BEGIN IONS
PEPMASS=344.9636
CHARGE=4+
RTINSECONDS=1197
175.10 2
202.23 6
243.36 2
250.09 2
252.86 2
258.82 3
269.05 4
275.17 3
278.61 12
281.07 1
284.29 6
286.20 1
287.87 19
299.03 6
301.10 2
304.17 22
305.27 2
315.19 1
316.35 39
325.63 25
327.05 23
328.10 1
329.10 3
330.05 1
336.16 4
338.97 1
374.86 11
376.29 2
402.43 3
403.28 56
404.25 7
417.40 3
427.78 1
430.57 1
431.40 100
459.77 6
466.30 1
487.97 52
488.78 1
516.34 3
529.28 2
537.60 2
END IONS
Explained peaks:
* 258.82 = y4^2+
* 287.87 = b5^3+
* 304.17 = y2
* 325.63 = b6^3+
* 374.86 = b4^2+
* 403.28 = y3
* 404.25 = y3 isotope
* 431.40 = b5^2+
* 487.97 = b6^2+
* 516.34 = y4
Best match: [+229.1629]-HRPQLLVER (near certain)
PTMs: a TMT 6/10/11-plex tag on the N-terminus
Molecular formula: C58[13C]4H106N19[15N]O15
Theoretical neutral mass: 1375.8251 Da
Precursor error: +0.1 ppm
Intensity explained: 67%
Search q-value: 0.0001
Protein match: Glutamine--tRNA ligase (QARS1, P47897)
Protein positions: 133-141
Protein's organism: Homo sapiens

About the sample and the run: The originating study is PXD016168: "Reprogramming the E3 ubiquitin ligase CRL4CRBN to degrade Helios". Source species: Homo sapiens. Conditions of this sample: run type: fraction series; strain: Jurkat; material: cells; health: T-cell acute lymphoblastic leukemia cell line; time: 4 hours; tmt channels: vehicle (DMSO) x3, ALV1 1 µM, ALV2 1 µM; fraction: 21. Cleavage enzyme: trypsin. MS/MS on Orbitrap Fusion Lumos, fragmentation by CID. Expect fragment mass errors of up to 0.5 m/z.